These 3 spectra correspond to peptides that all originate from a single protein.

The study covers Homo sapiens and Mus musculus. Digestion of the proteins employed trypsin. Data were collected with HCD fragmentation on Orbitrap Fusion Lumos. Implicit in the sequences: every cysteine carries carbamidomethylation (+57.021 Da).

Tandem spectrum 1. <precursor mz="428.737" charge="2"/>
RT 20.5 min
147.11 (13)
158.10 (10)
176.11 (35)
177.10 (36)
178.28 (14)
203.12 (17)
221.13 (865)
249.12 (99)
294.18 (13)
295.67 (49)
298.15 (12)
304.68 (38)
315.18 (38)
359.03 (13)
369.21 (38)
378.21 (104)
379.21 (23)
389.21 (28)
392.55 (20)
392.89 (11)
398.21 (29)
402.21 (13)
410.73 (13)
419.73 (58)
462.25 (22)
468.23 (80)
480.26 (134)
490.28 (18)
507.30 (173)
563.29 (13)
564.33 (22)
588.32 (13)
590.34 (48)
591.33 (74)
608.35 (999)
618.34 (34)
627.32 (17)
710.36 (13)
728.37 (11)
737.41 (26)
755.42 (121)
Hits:
#1 TFTGRFK, probability 0.99
Fragment assignments:
147.11,y1
221.13,a2
249.12,b2
294.18,y2
295.67,y5-H2O(2+)
304.68,y5(2+)
315.18,internal TGR
369.21,y6-H2O(2+)
378.21,y6(2+)
419.73,prec-H2O(2+)
462.25,internal FTGR
490.28,y4-NH3
507.30,y4
563.29,b5
590.34,y5-H2O
591.33,y5-NH3
608.35,y5
710.36,b6
737.41,y6-H2O
755.42,y6

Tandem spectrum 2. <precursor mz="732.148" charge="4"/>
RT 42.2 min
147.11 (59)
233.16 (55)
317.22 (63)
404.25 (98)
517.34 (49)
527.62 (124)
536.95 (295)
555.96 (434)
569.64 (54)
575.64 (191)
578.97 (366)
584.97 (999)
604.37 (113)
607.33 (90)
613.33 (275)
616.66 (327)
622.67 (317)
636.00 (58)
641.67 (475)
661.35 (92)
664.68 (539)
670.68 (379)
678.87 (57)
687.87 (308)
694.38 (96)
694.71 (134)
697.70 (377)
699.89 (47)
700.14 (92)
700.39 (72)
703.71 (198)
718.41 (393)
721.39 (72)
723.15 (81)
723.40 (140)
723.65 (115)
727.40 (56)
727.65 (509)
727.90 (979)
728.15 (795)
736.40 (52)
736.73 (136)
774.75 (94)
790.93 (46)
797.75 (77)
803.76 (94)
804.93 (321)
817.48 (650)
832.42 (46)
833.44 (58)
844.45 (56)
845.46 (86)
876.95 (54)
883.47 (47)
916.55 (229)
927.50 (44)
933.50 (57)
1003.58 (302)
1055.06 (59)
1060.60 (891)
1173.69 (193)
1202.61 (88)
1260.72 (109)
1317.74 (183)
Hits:
#1 ERSTSLSALVRSSPHGSLGSVVNSLSGLK, probability 0.99
Fragment assignments:
147.11,y1
317.22,y3
404.25,y4
517.34,y5
536.95,b15(3+)
555.96,b16(3+)
584.97,b17(3+)
604.37,y6
622.67,b18(3+)
641.67,b19(3+)
670.68,b20(3+)
678.87,b13-H2O(2+)
687.87,b13(2+)
699.89,y28(4+)
700.14,y28(4+) 13C
700.39,y28(4+) 13C2
703.71,b21(3+)
718.41,y7
727.40,b14-H2O(2+)
727.65,prec-H2O(4+)
727.90,y15(2+)
736.40,b14(2+)
736.73,b22(3+)
774.75,b23(3+)
803.76,b24(3+)
804.93,b15(2+)
817.48,y8
832.42,b8
833.44,b16(2+)
876.95,b17(2+)
916.55,y9
927.50,b9-H2O
933.50,b18(2+)
1003.58,y10
1055.06,b21(2+)
1060.60,y11
1173.69,y12
1260.72,y13
1317.74,y14

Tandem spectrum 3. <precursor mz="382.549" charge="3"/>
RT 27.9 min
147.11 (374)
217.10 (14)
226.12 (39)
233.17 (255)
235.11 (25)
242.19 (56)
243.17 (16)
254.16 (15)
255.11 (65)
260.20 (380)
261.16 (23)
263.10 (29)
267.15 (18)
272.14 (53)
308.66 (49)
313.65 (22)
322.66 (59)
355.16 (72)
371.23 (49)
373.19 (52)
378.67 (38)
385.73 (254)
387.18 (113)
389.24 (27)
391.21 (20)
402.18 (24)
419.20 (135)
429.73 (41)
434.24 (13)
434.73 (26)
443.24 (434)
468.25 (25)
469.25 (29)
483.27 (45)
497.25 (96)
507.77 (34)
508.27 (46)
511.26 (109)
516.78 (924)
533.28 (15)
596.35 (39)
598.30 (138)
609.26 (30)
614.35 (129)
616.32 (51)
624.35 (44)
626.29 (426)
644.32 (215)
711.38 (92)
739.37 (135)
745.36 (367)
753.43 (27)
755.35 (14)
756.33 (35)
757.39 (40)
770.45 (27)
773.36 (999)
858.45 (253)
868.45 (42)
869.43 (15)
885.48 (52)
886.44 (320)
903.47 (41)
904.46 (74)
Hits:
#1 LFDRPQELK, probability 0.99
Fragment assignments:
147.11,y1
226.12,internal PQ
233.17,a2
235.11,internal FD-CO
242.19,y2-H2O
243.17,y2-NH3
254.16,internal RP
260.20,y2
261.16,b2
263.10,internal FD
272.14,internal DR
355.16,internal PQE
371.23,y3-H2O
385.73,y6(2+)
389.24,y3
419.20,internal FDR
434.24,y7-H2O(2+)
434.73,y7-NH3(2+)
443.24,y7(2+)
468.25,internal PQEL
497.25,internal DRPQ
507.77,y8-H2O(2+)
508.27,y8-NH3(2+)
511.26,internal RPQE
516.78,y8(2+)
614.35,y5
753.43,y6-NH3
770.45,y6
858.45,a7
868.45,y7-NH3
885.48,y7
886.44,b7

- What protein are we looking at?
  DENN domain-containing protein 4C (DENND4C, Q5VZ89, Homo sapiens).